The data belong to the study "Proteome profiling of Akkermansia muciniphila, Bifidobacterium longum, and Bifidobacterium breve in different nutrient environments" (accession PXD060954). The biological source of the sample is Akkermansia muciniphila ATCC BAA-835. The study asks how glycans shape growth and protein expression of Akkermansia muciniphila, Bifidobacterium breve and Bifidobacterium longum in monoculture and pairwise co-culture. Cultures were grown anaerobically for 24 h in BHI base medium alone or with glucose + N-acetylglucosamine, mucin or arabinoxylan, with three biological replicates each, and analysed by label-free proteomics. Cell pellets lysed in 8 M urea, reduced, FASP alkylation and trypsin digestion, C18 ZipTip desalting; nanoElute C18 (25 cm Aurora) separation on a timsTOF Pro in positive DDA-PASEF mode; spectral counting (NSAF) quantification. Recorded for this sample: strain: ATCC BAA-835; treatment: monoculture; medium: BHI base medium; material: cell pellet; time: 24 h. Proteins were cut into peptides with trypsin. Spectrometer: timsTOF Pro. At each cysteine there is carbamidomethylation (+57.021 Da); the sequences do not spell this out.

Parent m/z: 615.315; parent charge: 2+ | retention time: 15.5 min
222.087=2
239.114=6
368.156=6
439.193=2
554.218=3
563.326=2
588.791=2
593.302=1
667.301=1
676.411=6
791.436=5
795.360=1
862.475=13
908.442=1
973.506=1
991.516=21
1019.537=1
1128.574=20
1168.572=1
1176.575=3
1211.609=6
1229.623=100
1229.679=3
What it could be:
1. THEADLQLFR, 0.99
PTMs: none; Elemental formula: C54H84N16O17; Calculated monoisotopic mass: 1228.6200 Da; Bond coverage: 8 of 9; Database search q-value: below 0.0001; Neutral mass: 1228.615 Da; Stretches of unproven order: F9-R10
Identified fragments:
b2	239.114
b3	368.156
b4	439.193
b5	554.218
y4	563.326
b6	667.301
y5	676.411
y6	791.436
b7	795.360
y7	862.475
b8	908.442
y8-H2O	973.506
y8	991.516
y9	1128.574
precursor	1229.623